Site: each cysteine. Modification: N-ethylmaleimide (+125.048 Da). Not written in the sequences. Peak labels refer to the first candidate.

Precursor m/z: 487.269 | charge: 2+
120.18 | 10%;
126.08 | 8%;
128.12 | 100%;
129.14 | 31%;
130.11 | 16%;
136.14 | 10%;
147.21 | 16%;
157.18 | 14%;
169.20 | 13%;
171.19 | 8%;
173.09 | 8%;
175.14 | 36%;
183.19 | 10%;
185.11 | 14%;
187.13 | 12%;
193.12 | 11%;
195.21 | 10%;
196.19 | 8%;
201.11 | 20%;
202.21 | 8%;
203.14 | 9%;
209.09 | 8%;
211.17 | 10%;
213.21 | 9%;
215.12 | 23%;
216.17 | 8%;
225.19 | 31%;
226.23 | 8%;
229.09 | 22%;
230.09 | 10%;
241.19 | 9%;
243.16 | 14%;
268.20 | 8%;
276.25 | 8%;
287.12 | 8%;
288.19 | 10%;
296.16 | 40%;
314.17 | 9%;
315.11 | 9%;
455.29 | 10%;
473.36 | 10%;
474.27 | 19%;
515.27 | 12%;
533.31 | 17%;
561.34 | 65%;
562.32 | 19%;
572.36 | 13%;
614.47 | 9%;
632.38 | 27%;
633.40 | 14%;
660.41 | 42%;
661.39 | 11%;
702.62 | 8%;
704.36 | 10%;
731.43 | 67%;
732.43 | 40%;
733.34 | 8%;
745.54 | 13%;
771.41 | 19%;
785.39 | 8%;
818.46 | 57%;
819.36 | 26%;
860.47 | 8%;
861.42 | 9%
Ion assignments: 128.12: a1, 157.18: y1-H2O, 175.14: y1, 215.12: a2, 225.19: b2-H2O, 243.16: b2, 287.12: y2-NH3, 296.16: b3-H2O, 314.17: b3, 474.27: y4, 561.34: y5, 562.32: y5 iso1, 660.41: y6, 661.39: y6 iso1, 731.43: y7, 732.43: y7 iso1, 818.46: y8, 819.36: y8 iso1
Match: [Acetyl]-ISAVSVAER
Est. probability: 0.80
Competing matches: another sequence or form [0.20]

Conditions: Organisms in this study: Homo sapiens and Mus musculus. Digestion enzyme: trypsin. Setup: Orbitrap Fusion Lumos, HCD. Expect fragment mass errors of up to 0.5 m/z.